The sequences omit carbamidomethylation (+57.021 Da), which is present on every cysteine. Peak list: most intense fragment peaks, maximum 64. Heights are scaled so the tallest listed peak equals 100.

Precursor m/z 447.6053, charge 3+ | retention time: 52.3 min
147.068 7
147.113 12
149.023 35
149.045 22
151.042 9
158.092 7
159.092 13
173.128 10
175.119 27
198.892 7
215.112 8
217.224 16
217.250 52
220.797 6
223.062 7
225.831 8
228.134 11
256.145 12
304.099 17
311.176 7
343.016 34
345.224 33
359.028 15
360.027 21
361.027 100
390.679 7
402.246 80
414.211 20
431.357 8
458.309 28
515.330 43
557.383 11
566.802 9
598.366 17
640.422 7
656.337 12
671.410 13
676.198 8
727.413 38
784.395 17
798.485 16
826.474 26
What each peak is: 158.092 (y_1-NH3) | 175.119 (y_1) | 215.112 (y_2-NH3) | 228.134 (GLG internal) | 345.224 (y_3) | 402.246 (y_4) | 515.330 (y_5) | 727.413 (b_7) | 798.485 (a_8) | 826.474 (b_8)
Best candidate: IRGETLGVIGLGR
How sure: 99%
Modified residues: none | Monoisotopic mass: 1339.7936 Da | Error: +0.4 ppm | Bond coverage: 5 of 12 | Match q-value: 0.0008 | Protein match: C-terminal binding protein 1 (CTBP1, A0A3Q1M504) | Residues: 172-184 | Order not fixed by the main ion series: I1-G7, L11-G12

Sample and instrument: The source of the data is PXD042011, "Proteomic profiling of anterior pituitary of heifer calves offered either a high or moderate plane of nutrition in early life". The sample under study is from Bos taurus. Sample details: material: anterior pituitary; time: 21 weeks of age. The proteins were cleaved with trypsin. Run on Q Exactive HF, fragmented with HCD.